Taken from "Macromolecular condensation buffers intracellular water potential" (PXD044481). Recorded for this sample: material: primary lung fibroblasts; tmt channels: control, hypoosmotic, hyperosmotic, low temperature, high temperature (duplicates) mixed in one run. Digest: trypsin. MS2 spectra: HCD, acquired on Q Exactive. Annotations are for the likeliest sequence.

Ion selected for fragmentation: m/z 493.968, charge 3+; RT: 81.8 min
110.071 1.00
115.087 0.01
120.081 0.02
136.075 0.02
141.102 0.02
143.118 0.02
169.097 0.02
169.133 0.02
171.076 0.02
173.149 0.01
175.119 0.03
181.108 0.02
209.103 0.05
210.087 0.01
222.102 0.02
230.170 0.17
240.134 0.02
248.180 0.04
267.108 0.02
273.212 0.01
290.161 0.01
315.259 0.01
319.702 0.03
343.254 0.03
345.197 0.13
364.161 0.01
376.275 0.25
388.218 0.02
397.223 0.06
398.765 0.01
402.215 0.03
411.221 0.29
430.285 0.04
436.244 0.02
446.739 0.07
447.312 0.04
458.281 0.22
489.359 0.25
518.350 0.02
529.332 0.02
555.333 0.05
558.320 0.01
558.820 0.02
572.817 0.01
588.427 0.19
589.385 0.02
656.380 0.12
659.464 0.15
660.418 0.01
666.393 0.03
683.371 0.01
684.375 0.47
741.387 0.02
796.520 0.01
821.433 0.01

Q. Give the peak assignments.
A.
immonium H 110.071
internal HA-CO 181.108
internal HA 209.103
cleaved tag 230.170
internal EH 267.108
b1+ 345.197
internal PEH 364.161
y1+ 376.275
y5++ 398.765
b5-H2O++ 402.215
b5++ 411.221
a2+ 430.285
b6++ 446.739
b2+ 458.281
y2+ 489.359
b3+ 555.333
y3+ 588.427
a4+ 656.380
y4+ 659.464
b4+ 684.375
y5+ 796.520
b5+ 821.433

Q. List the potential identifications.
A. [+229.1629]-DLPEHAVLK[+229.1629]
Chance of being right: 99%

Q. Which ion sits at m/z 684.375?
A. m/z 684.375 is b4+: the first 4 residues (DLPE), charge 1+.

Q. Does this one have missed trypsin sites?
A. Missed sites: 0.

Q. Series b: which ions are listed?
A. b1, b2, b3, b4, b5 and b6.